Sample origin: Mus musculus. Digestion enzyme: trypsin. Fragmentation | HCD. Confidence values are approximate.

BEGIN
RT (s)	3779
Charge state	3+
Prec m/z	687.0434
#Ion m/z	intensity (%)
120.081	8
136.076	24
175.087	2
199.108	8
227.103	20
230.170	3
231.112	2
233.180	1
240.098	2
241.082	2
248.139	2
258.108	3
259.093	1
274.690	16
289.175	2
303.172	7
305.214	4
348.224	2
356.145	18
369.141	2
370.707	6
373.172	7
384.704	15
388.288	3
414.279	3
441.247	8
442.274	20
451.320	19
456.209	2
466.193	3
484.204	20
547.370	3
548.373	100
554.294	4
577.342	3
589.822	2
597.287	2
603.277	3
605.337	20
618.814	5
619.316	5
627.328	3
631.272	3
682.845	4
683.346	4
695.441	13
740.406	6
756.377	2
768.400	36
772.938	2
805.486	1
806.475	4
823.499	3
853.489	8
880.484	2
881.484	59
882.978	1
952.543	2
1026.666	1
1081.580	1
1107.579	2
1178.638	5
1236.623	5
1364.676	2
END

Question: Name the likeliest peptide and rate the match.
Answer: (tmtpro)-HYYLPEEQFPK(tmtpro), probability 0.99

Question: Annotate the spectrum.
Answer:
| m/z | ion |
|---|---|
| 451.320 | y1 |
| 548.373 | y2 |
| 274.690 | y2^2 |
| 695.441 | y3 |
| 348.224 | y3^2 |
| 823.499 | y4 |
| 952.543 | y5 |
| 1081.580 | y6 |
| 1178.638 | y7 |
| 589.822 | y7^2 |
| 442.274 | b1 |
| 605.337 | b2 |
| 303.172 | b2^2 |
| 768.400 | b3 |
| 384.704 | b3^2 |
| 881.484 | b4 |
| 441.247 | b4^2 |
| 1107.579 | b6 |
| 554.294 | b6^2 |
| 1236.623 | b7 |
| 618.814 | b7^2 |
| 1364.676 | b8 |
| 682.845 | b8^2 |
| 756.377 | b9^2 |
| 805.486 | y4-H2O |
| 806.475 | y4-NH3 |
| 414.279 | a1 |
| 577.342 | a2 |
| 740.406 | a3 |
| 853.489 | a4 |
| 199.108 | internal PE-CO |
| 227.103 | internal PE |
| 240.098 | internal EQ-H2O |
| 241.082 | internal EE-H2O |
| 258.108 | internal EQ |
| 259.093 | internal EE |
| 356.145 | internal PEE |
| 484.204 | internal PEEQ |
| 631.272 | internal PEEQF |
| 120.081 | Imm-F |
| 136.076 | Imm-Y |
| 305.214 | cleaved tag |
| 619.316 | b7^2+i |
| 683.346 | b8^2+i |

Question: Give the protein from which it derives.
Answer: Sodium/potassium-transporting ATPase subunit alpha-3 (Atp1a3, Q6PIC6), residues 547 to 557.

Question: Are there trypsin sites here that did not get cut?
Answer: Missed sites: 0.

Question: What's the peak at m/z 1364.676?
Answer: The peak at m/z 1364.676 is assigned to b8, which represents the first 8 residues (HYYLPEEQ), charge 1+.